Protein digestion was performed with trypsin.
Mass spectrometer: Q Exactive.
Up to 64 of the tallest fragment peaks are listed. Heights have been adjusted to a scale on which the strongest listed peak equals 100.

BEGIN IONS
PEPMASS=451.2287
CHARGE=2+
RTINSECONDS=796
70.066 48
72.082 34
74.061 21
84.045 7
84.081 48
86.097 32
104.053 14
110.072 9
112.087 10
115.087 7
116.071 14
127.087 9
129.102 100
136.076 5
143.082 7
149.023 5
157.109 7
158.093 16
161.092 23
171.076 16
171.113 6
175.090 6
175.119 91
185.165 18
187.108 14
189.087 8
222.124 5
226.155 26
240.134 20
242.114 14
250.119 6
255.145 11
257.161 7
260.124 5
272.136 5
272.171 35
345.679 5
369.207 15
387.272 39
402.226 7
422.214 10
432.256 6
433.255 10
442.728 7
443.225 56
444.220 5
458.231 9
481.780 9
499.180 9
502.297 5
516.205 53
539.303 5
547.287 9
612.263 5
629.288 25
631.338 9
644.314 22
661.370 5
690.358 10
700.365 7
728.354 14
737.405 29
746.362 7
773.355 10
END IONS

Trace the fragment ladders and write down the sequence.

The uncharged mass of the precursor at m/z 451.2287 (2+) is 900.443 Da.

y series read C-terminus first; origin at water plus a proton (19.018):
y1 175.119: +156.101 = R
y2 272.171: +97.052 = P
y? 458.231: +186.060 = possibly W, or A + D, or E + G (order not shown)
y? 644.314: +186.083 = W
y? 773.355: +129.041 = E
What is left from the last y ion to MH+: 128.10 = K

From these steps alone: KEW(186.060 Da)PR.

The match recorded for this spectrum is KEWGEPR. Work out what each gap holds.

186.060: GE, 186.064 by calculation
Total: 900.445 Da calculated, 900.443 Da from the precursor.

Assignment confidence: 99%
Matched peaks: 70.066 imm P, 84.045 imm E-H2O, 84.081 imm K-NH3, 112.087 imm R-NH3, 157.109 y1-H2O, 158.093 y1-NH3, 175.119 y1, 240.134 b2-H2O, 255.145 y2-NH3, 272.171 y2, 444.220 b3, 458.231 y4, 644.314 y5, 773.355 y6
Likely also present: RDDELVR, 2+, precursor 451.74. Ions: 272.136 b2, 387.272 y3, 516.205 b4, 629.288 b5, 631.338 y5, 728.354 b6, 746.362 y6